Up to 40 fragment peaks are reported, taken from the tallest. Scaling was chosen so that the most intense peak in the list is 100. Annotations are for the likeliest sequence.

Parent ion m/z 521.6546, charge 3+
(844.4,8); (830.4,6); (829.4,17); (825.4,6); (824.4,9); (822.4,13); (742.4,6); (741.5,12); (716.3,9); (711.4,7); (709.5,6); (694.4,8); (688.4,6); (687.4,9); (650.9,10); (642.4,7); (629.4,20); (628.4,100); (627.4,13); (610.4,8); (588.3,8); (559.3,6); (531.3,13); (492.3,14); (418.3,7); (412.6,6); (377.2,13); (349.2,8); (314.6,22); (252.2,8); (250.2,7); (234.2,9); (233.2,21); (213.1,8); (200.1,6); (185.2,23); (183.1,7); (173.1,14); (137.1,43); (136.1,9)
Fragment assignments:
m/z 252.2: y2 +PK(+8.01)
m/z 418.3: y3 +R(+10.01)
m/z 531.3: y4 +L
m/z 628.4: y5 +P
m/z 741.5: y6 +L
m/z 250.2: b2 +LK(+8.01)
m/z 694.4: b6
m/z 822.4: b7 +Q
m/z 137.1: y1-18
m/z 610.4: y5-18
m/z 233.2: b2-17
m/z 629.4: y5 isotope
m/z 742.4: y6 isotope
Plausible peptides:
1) LK(+8.01)LDSEQLPLR(+10.01)PK(+8.01) - 99%
Order taken from the database: L1-K2, L3-E6, P12-K13

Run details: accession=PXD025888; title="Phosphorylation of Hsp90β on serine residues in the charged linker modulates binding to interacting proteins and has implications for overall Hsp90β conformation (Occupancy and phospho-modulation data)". Taxonomy: Homo sapiens. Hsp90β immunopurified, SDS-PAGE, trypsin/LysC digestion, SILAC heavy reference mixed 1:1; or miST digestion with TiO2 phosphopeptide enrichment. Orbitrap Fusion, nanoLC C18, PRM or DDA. Acquired on Orbitrap Fusion. Fragments were measured at unit resolution, so match them within 0.5 m/z.